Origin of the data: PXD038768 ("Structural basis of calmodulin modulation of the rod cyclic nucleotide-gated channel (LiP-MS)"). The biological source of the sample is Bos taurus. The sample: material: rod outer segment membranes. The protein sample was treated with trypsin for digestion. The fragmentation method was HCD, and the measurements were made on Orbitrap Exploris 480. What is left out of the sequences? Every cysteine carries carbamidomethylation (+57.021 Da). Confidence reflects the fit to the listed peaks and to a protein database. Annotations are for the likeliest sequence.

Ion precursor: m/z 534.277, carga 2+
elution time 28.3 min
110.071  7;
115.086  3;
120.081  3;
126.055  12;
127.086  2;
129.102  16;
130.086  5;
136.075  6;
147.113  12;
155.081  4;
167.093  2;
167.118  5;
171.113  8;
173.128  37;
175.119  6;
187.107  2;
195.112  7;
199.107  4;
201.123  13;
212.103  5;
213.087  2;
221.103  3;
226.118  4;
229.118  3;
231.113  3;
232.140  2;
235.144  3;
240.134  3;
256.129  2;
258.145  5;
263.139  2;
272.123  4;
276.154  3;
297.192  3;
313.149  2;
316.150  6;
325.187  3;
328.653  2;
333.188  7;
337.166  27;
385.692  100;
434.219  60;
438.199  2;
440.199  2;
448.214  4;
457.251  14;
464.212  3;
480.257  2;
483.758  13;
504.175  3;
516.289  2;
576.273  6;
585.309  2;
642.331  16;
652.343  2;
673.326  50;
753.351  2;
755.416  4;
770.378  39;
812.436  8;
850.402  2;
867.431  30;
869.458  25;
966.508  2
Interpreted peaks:
y1 175.119
y2 232.140
y4 457.251
y5 585.309
y6 642.331
y7 755.416
y8 812.436
y9 869.458
y10 966.508
y10 2+ 483.758
b2 199.107
b3 256.129
b4 313.149
a2 171.113
ID: TPGGLGQPQGR (fairly confident)
Elemental formula: C44H74N16O15; Explained intensity: 17%; Bond coverage: 9 of 10; From protein: RP1 like 1 (RP1L1, E1BN32); Protein's organism: Bos taurus